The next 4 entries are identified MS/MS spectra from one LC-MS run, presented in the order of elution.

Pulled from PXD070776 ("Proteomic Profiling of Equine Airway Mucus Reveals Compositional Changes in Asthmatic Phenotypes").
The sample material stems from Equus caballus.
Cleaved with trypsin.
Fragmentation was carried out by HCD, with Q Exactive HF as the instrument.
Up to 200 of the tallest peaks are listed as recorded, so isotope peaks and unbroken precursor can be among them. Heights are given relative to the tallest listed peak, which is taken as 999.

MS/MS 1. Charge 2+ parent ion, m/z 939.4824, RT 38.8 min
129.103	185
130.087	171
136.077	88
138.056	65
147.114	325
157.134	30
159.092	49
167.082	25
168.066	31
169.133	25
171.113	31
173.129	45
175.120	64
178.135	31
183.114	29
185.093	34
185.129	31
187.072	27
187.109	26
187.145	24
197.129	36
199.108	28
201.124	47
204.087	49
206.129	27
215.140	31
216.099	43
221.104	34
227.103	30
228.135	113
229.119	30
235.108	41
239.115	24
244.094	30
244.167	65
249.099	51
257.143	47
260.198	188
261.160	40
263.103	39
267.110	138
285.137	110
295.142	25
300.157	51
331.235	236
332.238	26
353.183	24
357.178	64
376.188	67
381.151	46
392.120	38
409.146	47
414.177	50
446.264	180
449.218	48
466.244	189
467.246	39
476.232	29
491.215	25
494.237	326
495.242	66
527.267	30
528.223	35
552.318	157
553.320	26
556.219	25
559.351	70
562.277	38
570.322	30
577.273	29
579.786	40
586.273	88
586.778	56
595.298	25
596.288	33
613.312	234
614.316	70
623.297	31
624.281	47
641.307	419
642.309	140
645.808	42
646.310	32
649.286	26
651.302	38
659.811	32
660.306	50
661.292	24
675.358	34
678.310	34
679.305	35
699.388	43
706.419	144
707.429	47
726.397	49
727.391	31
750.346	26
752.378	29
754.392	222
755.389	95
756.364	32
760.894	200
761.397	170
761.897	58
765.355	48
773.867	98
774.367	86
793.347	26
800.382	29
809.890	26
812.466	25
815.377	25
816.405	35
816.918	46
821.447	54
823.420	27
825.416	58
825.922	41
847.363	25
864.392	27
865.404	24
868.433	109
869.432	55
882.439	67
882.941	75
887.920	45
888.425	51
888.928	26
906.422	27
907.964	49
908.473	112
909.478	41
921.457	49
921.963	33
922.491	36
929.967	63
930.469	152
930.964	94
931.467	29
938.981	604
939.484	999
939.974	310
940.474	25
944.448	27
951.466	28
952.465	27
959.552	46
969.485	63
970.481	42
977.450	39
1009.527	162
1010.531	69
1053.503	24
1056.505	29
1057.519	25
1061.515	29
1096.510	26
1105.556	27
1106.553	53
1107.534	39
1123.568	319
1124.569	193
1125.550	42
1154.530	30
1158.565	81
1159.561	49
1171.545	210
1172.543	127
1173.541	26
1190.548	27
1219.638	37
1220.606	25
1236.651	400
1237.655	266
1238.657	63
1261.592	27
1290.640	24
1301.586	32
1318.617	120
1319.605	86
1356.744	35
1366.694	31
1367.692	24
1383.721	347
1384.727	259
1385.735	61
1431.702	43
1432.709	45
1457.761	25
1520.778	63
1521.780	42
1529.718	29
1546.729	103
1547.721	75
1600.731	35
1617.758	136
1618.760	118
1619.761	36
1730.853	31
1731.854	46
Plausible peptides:
#1 LNEHFLNTSDFLDAIK as its M+1 isotope 99%
Molecular formula: C85H129N21O27
Protein: Isocitrate dehydrogenase [NADP] (IDH2, A0A5F5PUT8)
Residues: 447-462
Annotated peaks: 129.103: y1-H2O; 130.087: y1-NH3; 147.114: y1; 157.134: internal AI-CO; 185.129: internal AI; 187.072: internal DA; 201.124: internal LD-CO; 216.099: internal NT; 228.135: b2; 229.119: internal LD; 235.108: internal DF-CO; 239.115: internal EH-CO; 244.094: internal NE; 249.099: internal EH-H2O; 257.143: internal HF-CO; 260.198: y2; 261.160: internal FL; 263.103: internal DF; 267.110: internal EH; 285.137: internal HF; 300.157: internal LDA; 331.235: y3; 332.238: y3 isotope; 357.178: b3; 376.188: internal DFL; 381.151: internal NEH; 414.177: internal EHF; 446.264: y4; 466.244: a4; 467.246: a4 isotope; 476.232: b4-H2O; 491.215: internal DFLD; 494.237: b4; 495.242: b4 isotope; 527.267: internal EHFL; 528.223: internal NEHF; 559.351: y5; 577.273: b10-H2O++; 586.273: b10++; 586.778: b10++ isotope; 613.312: a5; 614.316: a5 isotope; 623.297: b5-H2O; 624.281: b5-NH3; 641.307: b5; 642.309: b5 isotope; 651.302: b11-NH3++; 659.811: b11++; 660.306: b11++ isotope; 706.419: y6; 707.429: y6 isotope; 726.397: a6; 752.378: y13-NH3++; 754.392: b6; 755.389: b6 isotope; 760.894: y13++; 761.397: y13++ isotope; 761.897: y13++ 2nd isotope; 765.355: b13-NH3++; 773.867: b13++; 774.367: b13++ isotope; 800.382: b14-H2O++; 816.405: y14-H2O++; 821.447: y7; 825.416: y14++; 825.922: y14++ isotope; 868.433: b7; 869.432: b7 isotope; 882.439: y15++; 882.941: y15++ isotope; 908.473: y8; 909.478: y8 isotope; 929.967: precursor-H2O++; 930.469: precursor-NH3++; 930.964: precursor-NH3++ isotope; 931.467: precursor-NH3++ 2nd isotope; 938.981: precursor++; 939.484: precursor++ isotope; 951.466: b8-H2O; 952.465: b8-H2O isotope; 969.485: b8; 970.481: b8 isotope; 1009.527: y9; 1010.531: y9 isotope; 1056.505: b9; 1105.556: y10-H2O; 1106.553: y10-NH3; 1123.568: y10; 1124.569: y10 isotope; 1154.530: b10-NH3; 1171.545: b10; 1172.543: b10 isotope; 1173.541: b10 2nd isotope; 1219.638: y11-NH3; 1236.651: y11; 1237.655: y11 isotope; 1238.657: y11 2nd isotope; 1301.586: b11-NH3; 1318.617: b11; 1366.694: y12-NH3; 1367.692: y12-NH3 isotope; 1383.721: y12; 1384.727: y12 isotope; 1385.735: y12 2nd isotope; 1431.702: b12; 1432.709: b12 isotope; 1520.778: y13; 1521.780: y13 isotope; 1546.729: b13; 1547.721: b13 isotope; 1600.731: b14-NH3; 1617.758: b14; 1618.760: b14 isotope; 1619.761: b14 2nd isotope; 1730.853: b15; 1731.854: b15 isotope

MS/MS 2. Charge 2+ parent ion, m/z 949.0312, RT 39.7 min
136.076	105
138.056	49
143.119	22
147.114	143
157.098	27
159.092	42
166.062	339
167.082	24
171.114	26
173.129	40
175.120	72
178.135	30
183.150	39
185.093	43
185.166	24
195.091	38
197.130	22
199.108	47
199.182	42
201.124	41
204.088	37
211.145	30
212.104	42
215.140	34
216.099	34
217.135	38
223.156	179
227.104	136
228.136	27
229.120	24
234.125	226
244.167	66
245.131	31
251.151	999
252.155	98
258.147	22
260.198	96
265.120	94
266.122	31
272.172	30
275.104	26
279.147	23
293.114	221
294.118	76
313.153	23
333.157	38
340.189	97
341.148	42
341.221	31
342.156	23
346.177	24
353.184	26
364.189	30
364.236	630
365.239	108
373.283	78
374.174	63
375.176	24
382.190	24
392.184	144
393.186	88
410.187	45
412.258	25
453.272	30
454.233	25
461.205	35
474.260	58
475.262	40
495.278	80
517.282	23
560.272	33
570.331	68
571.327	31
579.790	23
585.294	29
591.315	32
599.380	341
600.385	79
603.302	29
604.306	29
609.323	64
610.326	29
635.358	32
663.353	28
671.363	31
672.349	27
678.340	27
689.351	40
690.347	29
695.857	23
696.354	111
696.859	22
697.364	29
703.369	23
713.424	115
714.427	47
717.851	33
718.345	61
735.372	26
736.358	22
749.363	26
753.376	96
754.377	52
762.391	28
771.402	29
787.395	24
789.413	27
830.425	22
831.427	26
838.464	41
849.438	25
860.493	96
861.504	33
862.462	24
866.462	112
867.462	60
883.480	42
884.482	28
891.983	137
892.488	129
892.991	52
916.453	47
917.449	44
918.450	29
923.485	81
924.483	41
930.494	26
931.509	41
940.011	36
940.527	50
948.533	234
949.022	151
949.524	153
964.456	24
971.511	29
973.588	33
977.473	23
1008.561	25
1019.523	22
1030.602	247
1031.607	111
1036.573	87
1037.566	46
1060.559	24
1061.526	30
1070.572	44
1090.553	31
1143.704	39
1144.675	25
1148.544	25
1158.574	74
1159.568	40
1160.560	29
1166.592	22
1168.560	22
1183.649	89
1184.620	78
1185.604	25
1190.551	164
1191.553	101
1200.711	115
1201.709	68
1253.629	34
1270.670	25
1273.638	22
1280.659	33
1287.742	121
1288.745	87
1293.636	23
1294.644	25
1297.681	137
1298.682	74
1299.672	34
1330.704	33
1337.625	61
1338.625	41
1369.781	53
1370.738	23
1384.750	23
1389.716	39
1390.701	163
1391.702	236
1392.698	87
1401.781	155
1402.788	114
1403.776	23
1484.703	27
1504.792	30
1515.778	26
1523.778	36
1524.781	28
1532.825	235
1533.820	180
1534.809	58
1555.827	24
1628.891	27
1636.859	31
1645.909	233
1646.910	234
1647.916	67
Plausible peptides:
#1 IHLMNSGIGLFNPELLK as its M+1 isotope 99%
Molecular formula: C87H142N22O23S
Protein: Lipid-binding serum glycoprotein N-terminal domain-containing protein (LOC106781244, F6TY91)
Residues: 428-444
Annotated peaks: 143.119: internal GI-CO; 147.114: y1; 171.114: internal GI; 199.108: internal PE-CO; 212.104: internal NP; 223.156: a2; 227.104: internal PE; 228.136: internal GIG; 251.151: b2; 252.155: b2 isotope; 258.147: internal SGI; 260.198: y2; 340.189: internal PEL; 341.148: internal NPE; 341.221: internal GIGL; 364.236: b3; 365.239: b3 isotope; 373.283: y3; 382.190: internal HLM; 453.272: internal PELL; 454.233: internal NPEL; 495.278: b4; 591.315: b5-H2O; 599.380: y5; 600.385: y5 isotope; 609.323: b5; 610.326: b5 isotope; 678.340: b6-H2O; 689.351: b13-NH3++; 696.354: b6; 697.364: b6 isotope; 713.424: y6; 714.427: y6 isotope; 735.372: b7-H2O; 753.376: b7; 754.377: b7 isotope; 762.391: b14++; 838.464: a8; 849.438: b8-NH3; 860.493: y7; 861.504: y7 isotope; 866.462: b8; 867.462: b8 isotope; 883.480: y16-NH3++; 891.983: y16++; 892.488: y16++ isotope; 892.991: y16++ 2nd isotope; 923.485: b9; 924.483: b9 isotope; 940.011: precursor-NH3++; 948.533: precursor++; 1030.602: y9; 1031.607: y9 isotope; 1036.573: b10; 1200.711: y11; 1201.709: y11 isotope; 1280.659: b12-NH3; 1287.742: y12; 1288.745: y12 isotope; 1297.681: b12; 1298.682: b12 isotope; 1384.750: y13-NH3; 1401.781: y13; 1402.788: y13 isotope; 1523.778: b14; 1524.781: b14 isotope; 1532.825: y14; 1533.820: y14 isotope; 1628.891: y15-NH3; 1636.859: b15; 1645.909: y15; 1646.910: y15 isotope; 1647.916: y15 2nd isotope

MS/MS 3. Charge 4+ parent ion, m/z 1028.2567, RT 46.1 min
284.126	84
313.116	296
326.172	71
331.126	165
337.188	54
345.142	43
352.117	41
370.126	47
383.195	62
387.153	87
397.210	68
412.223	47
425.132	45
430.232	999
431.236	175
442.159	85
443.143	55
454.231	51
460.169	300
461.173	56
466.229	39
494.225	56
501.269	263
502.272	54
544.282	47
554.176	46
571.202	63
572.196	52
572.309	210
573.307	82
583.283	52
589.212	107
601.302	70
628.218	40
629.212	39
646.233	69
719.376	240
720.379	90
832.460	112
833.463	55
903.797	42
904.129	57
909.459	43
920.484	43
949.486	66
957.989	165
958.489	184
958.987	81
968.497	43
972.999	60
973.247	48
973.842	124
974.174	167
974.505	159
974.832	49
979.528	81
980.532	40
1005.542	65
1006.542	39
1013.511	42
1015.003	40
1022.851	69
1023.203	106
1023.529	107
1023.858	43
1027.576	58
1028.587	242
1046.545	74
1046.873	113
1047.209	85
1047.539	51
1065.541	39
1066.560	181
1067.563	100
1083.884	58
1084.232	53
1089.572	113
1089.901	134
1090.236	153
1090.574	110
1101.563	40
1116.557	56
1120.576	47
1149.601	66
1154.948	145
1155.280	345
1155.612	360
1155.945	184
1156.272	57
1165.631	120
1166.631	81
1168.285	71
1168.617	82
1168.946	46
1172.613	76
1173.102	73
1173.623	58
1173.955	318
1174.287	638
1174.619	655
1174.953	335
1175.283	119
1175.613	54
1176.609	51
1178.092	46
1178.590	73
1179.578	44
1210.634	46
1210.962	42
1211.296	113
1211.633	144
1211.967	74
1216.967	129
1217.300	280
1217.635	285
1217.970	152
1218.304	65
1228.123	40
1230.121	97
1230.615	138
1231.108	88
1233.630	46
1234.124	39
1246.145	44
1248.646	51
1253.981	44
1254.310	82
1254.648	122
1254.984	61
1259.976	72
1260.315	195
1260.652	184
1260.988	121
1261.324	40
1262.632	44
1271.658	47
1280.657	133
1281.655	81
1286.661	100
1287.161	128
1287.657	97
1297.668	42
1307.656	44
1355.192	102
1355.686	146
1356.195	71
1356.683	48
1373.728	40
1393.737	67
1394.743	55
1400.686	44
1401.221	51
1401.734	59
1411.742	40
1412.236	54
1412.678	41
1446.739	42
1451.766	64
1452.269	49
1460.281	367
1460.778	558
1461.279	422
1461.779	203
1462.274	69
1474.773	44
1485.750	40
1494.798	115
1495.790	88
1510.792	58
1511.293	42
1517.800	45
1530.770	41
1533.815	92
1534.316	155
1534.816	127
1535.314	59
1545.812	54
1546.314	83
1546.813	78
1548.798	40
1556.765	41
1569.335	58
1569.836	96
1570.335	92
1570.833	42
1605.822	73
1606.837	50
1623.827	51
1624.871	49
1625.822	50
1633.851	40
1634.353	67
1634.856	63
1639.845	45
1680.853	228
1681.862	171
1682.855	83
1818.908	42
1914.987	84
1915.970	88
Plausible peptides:
#1 DSQEEGPVEAFPLHLDLTTNPHGETLDVSFLFAAPGEK as its M+2 isotope 95%
Molecular formula: C184H275N45O62
Protein: Fetuin B (FETUB, F6RRV1)
Residues: 303-340
Annotated peaks: 284.126: internal EGP; 313.116: b3-H2O; 326.172: internal PVE; 331.126: b3; 345.142: internal SQE; 383.195: internal EGPV; 387.153: internal QEE; 397.210: internal PVEA; 412.223: y4-H2O; 430.232: y4; 431.236: y4 isotope; 442.159: b4-H2O; 443.143: b4-NH3; 460.169: b4; 461.173: b4 isotope; 501.269: y5; 502.272: y5 isotope; 544.282: internal PVEAF; 571.202: b5-H2O; 572.196: b5-NH3; 572.309: y6; 573.307: y6 isotope; 589.212: b5; 628.218: b6-H2O; 629.212: b6-NH3; 646.233: b6; 719.376: y7; 720.379: y7 isotope; 832.460: y8; 833.463: y8 isotope; 903.797: y25+++; 904.129: y25+++ isotope; 909.459: y17++; 949.486: y18-NH3++; 957.989: y18++; 958.489: y18++ isotope; 958.987: y18++ 2nd isotope; 973.842: y27+++; 974.174: y27+++ isotope; 974.505: y27+++ 2nd isotope; 974.832: y27+++ 3rd isotope; 979.528: y9; 980.532: y9 isotope; 1015.003: y19++; 1022.851: y28+++; 1046.545: y29+++; 1046.873: y29+++ isotope; 1047.209: y29+++ 2nd isotope; 1047.539: y29+++ 3rd isotope; 1065.541: y20++; 1066.560: y10; 1067.563: y10 isotope; 1089.572: y30+++; 1089.901: y30+++ isotope; 1090.236: y30+++ 2nd isotope; 1090.574: y30+++ 3rd isotope; 1154.948: y32+++; 1155.280: y32+++ isotope; 1155.612: y32+++ 2nd isotope; 1155.945: y32+++ 3rd isotope; 1165.631: y11; 1166.631: y11 isotope; 1172.613: y22++; 1173.955: y33+++; 1174.287: y33+++ isotope; 1174.619: y33+++ 2nd isotope; 1174.953: y33+++ 3rd isotope; 1179.578: b32+++; 1216.967: y34+++; 1217.300: y34+++ isotope; 1217.635: y34+++ 2nd isotope; 1217.970: y34+++ 3rd isotope; 1230.121: y23++; 1230.615: y23++ isotope; 1231.108: y23++ 2nd isotope; 1259.976: y35+++; 1260.315: y35+++ isotope; 1260.652: y35+++ 2nd isotope; 1260.988: y35+++ 3rd isotope; 1262.632: y12-H2O; 1280.657: y12; 1281.655: y12 isotope; 1286.661: y24++; 1287.161: y24++ isotope; 1287.657: y24++ 2nd isotope; 1355.192: y25++; 1355.686: y25++ isotope; 1356.195: y25++ 2nd isotope; 1393.737: y13; 1394.743: y13 isotope; 1411.742: y26++; 1412.236: y26++ isotope; 1451.766: y27-NH3++; 1452.269: y27-NH3++ isotope; 1460.281: y27++; 1460.778: y27++ isotope; 1461.279: y27++ 2nd isotope; 1461.779: y27++ 3rd isotope; 1494.798: y14; 1495.790: y14 isotope; 1533.815: y28++; 1534.316: y28++ isotope; 1534.816: y28++ 2nd isotope; 1535.314: y28++ 3rd isotope; 1569.335: y29++; 1569.836: y29++ isotope; 1570.335: y29++ 2nd isotope; 1570.833: y29++ 3rd isotope; 1605.822: y15-H2O; 1606.837: y15-H2O isotope; 1623.827: y15; 1633.851: y30++; 1634.353: y30++ isotope; 1634.856: y30++ 2nd isotope; 1680.853: y16; 1681.862: y16 isotope; 1682.855: y16 2nd isotope; 1914.987: y18

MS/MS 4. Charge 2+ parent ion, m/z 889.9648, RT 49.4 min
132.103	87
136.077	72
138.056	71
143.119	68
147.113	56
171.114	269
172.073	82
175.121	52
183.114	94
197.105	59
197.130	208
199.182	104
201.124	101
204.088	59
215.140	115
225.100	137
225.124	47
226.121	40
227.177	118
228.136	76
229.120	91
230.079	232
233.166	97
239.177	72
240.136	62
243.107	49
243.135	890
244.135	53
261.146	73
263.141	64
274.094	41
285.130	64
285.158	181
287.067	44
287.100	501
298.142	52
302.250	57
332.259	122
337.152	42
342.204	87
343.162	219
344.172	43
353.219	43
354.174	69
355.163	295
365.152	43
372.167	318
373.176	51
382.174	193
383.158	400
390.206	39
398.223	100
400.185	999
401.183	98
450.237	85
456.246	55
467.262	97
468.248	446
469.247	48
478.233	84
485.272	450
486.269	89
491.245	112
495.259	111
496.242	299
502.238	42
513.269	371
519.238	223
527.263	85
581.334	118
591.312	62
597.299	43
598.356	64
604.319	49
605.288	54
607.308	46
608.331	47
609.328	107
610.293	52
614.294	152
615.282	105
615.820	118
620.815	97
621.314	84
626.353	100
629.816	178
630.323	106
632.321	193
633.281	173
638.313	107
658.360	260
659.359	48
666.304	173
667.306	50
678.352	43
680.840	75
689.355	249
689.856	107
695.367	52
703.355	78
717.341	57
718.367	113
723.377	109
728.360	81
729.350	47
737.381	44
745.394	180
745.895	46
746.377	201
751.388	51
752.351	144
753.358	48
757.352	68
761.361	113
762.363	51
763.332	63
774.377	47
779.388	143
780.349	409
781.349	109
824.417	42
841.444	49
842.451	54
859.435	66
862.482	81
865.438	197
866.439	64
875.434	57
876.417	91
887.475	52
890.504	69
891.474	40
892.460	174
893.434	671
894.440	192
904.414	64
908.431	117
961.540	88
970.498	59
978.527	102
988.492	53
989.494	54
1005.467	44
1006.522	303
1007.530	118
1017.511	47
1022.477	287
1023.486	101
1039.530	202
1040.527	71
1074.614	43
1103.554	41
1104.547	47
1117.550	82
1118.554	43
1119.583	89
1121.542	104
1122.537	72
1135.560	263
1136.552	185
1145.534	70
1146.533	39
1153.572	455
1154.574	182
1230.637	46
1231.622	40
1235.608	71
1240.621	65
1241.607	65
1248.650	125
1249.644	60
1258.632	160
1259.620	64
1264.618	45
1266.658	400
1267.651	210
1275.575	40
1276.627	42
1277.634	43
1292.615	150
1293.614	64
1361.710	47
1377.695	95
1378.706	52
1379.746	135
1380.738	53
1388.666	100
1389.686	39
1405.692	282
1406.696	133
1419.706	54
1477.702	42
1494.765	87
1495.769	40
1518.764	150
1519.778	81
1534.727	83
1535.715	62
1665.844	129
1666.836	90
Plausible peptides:
#1 IGNDLLNFFSHFIEL 99%
Molecular formula: C85H123N19O23
Protein: Apolipoprotein A-II (APOA2, P83704)
Residues: 56-70
Specificity: one end was not made by the enzyme
Annotated peaks: 132.103: y1; 143.119: a2; 171.114: b2; 172.073: internal GN; 197.105: internal SH-CO; 199.182: internal LL-CO; 201.124: internal DL-CO; 225.100: internal SH; 227.177: internal LL; 228.136: internal LN; 229.120: internal DL; 230.079: internal ND; 243.135: y2-H2O; 261.146: y2; 285.158: b3; 287.100: internal GND; 342.204: internal DLL; 343.162: internal NDL; 372.167: internal FSH; 382.174: b4-H2O; 383.158: b4-NH3; 390.206: internal FIE; 398.223: internal HFI; 400.185: b4; 456.246: internal NDLL; 485.272: a5; 495.259: b5-H2O; 496.242: b5-NH3; 513.269: b5; 519.238: internal FFSH; 527.263: internal HFIE; 598.356: a6; 609.328: b6-NH3; 620.815: b11-H2O++; 621.314: b11-H2O++ isotope; 626.353: b6; 629.816: b11++; 630.323: b11++ isotope; 658.360: y5; 659.359: y5 isotope; 703.355: b12++; 723.377: b7-NH3; 745.394: y6; 751.388: b13-NH3++; 824.417: b14++; 887.475: b8; 892.460: y7; 1017.511: b9-NH3; 1039.530: y8; 1040.527: y8 isotope; 1103.554: b10-H2O; 1104.547: b10-NH3; 1135.560: y9-H2O; 1153.572: y9; 1154.574: y9 isotope; 1230.637: a11; 1240.621: b11-H2O; 1241.607: b11-NH3; 1248.650: y10-H2O; 1249.644: y10-H2O isotope; 1258.632: b11; 1266.658: y10; 1267.651: y10 isotope; 1377.695: a12; 1378.706: a12 isotope; 1379.746: y11; 1380.738: y11 isotope; 1388.666: b12-NH3; 1405.692: b12; 1406.696: b12 isotope; 1494.765: y12; 1495.769: y12 isotope; 1518.764: b13; 1519.778: b13 isotope; 1665.844: y14; 1666.836: y14 isotope